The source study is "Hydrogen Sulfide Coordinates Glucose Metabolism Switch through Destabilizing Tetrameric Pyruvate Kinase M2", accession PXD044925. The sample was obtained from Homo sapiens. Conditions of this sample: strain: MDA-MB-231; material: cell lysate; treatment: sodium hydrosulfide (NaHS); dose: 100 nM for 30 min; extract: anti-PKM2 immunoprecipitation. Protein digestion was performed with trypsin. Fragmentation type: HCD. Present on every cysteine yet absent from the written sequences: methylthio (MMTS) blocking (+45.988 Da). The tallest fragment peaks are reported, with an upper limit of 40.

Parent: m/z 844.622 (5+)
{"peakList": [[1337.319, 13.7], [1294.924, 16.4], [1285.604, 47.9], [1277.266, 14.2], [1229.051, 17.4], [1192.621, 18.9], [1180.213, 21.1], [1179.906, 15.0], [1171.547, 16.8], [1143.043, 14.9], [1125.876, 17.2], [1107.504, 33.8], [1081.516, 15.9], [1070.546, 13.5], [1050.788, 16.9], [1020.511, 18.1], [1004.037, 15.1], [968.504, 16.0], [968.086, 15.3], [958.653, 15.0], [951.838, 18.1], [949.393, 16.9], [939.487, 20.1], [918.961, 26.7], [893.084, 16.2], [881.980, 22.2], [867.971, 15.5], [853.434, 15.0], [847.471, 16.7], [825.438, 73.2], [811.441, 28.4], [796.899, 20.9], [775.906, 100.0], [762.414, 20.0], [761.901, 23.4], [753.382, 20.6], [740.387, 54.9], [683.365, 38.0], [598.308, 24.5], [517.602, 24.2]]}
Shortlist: {"KPRPTRAEGSDVANAVLDGADCIMLSGETAKGDYPLEAVR": "90%"}
Theoretical neutral mass: 4218.0508 Da
Cleavages seen: 14 of 39
From protein: Pyruvate kinase PKM (PKM, P14618)
Position in protein: 337-376
Species: Homo sapiens
Measured neutral mass: 4218.074 Da
Peaks accounted for:
ion	m/z
b15+++	517.602
b11++	598.308
b13++	683.365
b14++	740.387
y14++	753.382
b15++	775.906
y15++	796.899
b16++	825.438
y7	847.471
y16++	853.434
b17++	881.980
y17++	918.961
b18++	939.487
y20++	1107.504
y21++	1143.043
y22++	1171.547
y23++	1229.051
y24++	1285.604